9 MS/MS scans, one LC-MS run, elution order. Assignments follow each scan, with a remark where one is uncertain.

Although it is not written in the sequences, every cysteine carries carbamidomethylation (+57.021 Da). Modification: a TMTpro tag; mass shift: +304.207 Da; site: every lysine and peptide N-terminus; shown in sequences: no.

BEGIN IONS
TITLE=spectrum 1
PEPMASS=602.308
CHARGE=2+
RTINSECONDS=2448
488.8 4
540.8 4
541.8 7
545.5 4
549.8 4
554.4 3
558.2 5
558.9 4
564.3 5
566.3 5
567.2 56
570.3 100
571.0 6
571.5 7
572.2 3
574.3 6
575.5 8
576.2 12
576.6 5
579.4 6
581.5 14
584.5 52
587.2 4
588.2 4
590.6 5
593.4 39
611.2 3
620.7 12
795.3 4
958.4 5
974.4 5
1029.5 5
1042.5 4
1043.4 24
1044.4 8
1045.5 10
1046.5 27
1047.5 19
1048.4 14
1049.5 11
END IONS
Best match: GAMSGSYAR
Certainty: 45%
Ion assignments: 593.4 [prec-18(2+)]; 1029.5 [b8]; 564.3 [b3]; 958.4 [b7]; 795.3 [b6]

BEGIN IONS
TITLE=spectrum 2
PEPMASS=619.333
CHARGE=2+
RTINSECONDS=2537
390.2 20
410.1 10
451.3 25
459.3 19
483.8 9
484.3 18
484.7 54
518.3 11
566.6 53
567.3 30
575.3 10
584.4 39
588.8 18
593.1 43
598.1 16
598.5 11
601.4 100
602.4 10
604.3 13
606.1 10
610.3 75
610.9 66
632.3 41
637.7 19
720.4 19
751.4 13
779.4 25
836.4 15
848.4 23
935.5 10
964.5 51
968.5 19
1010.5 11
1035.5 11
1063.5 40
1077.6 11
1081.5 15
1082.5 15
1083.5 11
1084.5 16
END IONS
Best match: unidentified

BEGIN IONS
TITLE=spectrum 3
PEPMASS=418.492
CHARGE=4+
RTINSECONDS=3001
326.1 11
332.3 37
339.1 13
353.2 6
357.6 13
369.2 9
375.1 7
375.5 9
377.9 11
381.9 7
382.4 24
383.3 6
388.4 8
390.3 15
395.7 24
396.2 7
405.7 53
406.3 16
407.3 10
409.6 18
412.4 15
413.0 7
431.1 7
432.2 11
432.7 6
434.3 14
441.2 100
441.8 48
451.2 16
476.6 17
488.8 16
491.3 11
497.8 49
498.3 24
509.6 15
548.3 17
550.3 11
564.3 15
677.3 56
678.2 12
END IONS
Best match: AGMPEGM(ox)LLK
Certainty: 35%
Ion assignments: 441.2 [y5(2+)]; 677.3 [y3]; 497.8 [b7(2+)]; 395.7 [b5(2+)]; 451.2 [y1]; 564.3 [y2 or b3]; 678.2 [y3 M+1]

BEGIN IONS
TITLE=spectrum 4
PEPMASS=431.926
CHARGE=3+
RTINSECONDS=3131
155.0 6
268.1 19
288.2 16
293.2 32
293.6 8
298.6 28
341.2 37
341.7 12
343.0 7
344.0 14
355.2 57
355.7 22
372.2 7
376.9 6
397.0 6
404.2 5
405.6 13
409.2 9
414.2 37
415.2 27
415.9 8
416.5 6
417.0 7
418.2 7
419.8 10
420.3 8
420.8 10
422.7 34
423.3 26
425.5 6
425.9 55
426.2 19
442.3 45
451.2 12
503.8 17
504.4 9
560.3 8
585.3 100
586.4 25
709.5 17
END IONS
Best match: HPGIPAELR
Certainty: 75%
Ion assignments: 585.3 [y5]; 355.2 [b4(2+)]; 425.9 [prec-18(3+)]; 442.3 [b1]; 414.2 [a1]; 293.2 [y5(2+)]; 298.6 [b3(2+)]; 586.4 [y5 M+1]; 709.5 [b4]; 503.8 [b7(2+)]; 288.2 [y2]; 560.3 [b8(2+)]

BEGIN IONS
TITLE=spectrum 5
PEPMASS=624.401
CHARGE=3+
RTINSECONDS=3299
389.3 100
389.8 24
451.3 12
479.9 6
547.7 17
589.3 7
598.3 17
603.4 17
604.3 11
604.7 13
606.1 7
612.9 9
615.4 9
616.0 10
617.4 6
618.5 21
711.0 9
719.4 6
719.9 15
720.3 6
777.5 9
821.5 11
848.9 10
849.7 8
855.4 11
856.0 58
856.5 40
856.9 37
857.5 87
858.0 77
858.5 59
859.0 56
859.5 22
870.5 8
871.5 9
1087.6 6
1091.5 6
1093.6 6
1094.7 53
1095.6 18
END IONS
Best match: EKLDGLRK
Certainty: 55%
Ion assignments: 389.3 [y4(2+)]; 1094.7 [b4]; 618.5 [prec-18(3+)]; 1095.6 [b4 M+1]; 547.7 [b4(2+)]; 719.9 [y7(2+)]; 451.3 [y1]; 777.5 [y4]; 589.3 [y2-18]; 720.3 [y3]

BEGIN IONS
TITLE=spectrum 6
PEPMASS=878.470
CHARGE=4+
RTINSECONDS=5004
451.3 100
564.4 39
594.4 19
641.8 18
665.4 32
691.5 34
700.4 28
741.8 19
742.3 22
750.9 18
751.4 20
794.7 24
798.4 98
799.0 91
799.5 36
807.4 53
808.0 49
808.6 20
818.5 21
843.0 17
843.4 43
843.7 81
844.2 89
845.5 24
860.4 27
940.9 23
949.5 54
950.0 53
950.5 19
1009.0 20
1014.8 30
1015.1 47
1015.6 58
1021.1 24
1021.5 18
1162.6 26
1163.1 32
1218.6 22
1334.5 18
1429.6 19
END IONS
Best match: HTIEAGASQTVTIPLQEDQPYDFTIK
Certainty: 90%
Explained intensity: 32% | Source protein: Thioester domain-containing protein (KY5_2820c, A0A291Q8F9) | Taxon: Streptomyces formicae
Ion assignments: 451.3 [y1]; 798.4 [b13-18(2+)]; 949.5 [y13(2+)]; 807.4 [b13(2+)]; 564.4 [y2]; 1163.1 [b19(2+)]; 665.4 [y3]; 700.4 [b11(2+)]; 751.4 [b12(2+)]; 594.4 [y7(2+)]

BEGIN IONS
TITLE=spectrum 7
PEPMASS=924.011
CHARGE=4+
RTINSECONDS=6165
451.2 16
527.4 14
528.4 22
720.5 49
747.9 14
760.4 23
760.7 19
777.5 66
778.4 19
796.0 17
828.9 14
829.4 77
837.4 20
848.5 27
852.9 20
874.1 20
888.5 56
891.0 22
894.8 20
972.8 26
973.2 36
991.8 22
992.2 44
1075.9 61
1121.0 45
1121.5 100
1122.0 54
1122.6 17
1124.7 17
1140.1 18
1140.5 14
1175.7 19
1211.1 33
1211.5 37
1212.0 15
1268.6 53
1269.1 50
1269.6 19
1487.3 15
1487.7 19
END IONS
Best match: AEGAVDWKEWWQLAAADPVLAGPTAK
Certainty: 90%
Explained intensity: 36% | Source protein: Putative methyltransferase (KY5_5399, A0A291QFW8) | Taxon: Streptomyces formicae
Ion assignments: 829.4 [b6-18]; 777.5 [y5]; 1268.6 [b17(2+)]; 720.5 [y4]; 1211.5 [b16(2+)]; 848.5 [y6]; 760.4 [y5-17]; 891.0 [b10(2+)]; 778.4 [y5 M+1]; 1487.7 [b22(2+)]; 1175.7 [b15(2+)]; 1140.1 [b14(2+)]; 451.2 [y1]

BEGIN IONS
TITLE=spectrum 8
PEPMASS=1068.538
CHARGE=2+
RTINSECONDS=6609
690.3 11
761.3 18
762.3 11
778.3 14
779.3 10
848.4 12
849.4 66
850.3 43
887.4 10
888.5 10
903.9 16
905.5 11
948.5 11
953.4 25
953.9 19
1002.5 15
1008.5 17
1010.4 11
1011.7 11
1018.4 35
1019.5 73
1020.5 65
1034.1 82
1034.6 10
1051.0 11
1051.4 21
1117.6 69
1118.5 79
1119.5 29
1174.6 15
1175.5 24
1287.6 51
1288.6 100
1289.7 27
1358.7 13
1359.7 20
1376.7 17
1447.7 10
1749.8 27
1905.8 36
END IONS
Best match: unknown

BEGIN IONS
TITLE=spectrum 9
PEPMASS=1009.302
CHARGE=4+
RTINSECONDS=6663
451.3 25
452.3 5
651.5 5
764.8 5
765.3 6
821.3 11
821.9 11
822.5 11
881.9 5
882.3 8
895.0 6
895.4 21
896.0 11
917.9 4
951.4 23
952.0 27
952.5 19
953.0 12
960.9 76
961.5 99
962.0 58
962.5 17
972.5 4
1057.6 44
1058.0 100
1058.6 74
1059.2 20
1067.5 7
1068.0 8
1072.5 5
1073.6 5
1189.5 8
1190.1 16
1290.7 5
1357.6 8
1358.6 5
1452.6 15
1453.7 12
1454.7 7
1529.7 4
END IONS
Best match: VVTPAEAAAEADVIM(ox)ILVPDPIQAQVYEESIK
Certainty: 30%
Other candidates: VVTPSEAAAEADVIMILVPDPIQAQVYEESIK (prob. 30%)
Different peptides fit this precursor.
Ion assignments, assuming the first: 1058.0 [b18(2+)]; 961.5 [y14(2+)]; 1058.6 [y16-18(2+) or y16-17(2+)]; 952.0 [b16(2+)]; 451.3 [y1]; 1067.5 [y16(2+)]; 895.0 [b15(2+)]; 1072.5 [y6]; 452.3 [y1 M+1]; 1073.6 [y6 M+1]; 651.5 [y3]; 972.5 [b7]

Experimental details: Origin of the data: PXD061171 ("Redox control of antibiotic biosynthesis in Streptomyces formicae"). The origin of the sample is Streptomyces formicae. Experimental condition: material: whole-cell biomass; medium: SFM agar; time: 5 days growth. The protease used was trypsin. The peptide ions were fragmented by CID; the mass spectrometer was Orbitrap Eclipse. Fragment masses are of low resolution, good to about 0.5 m/z.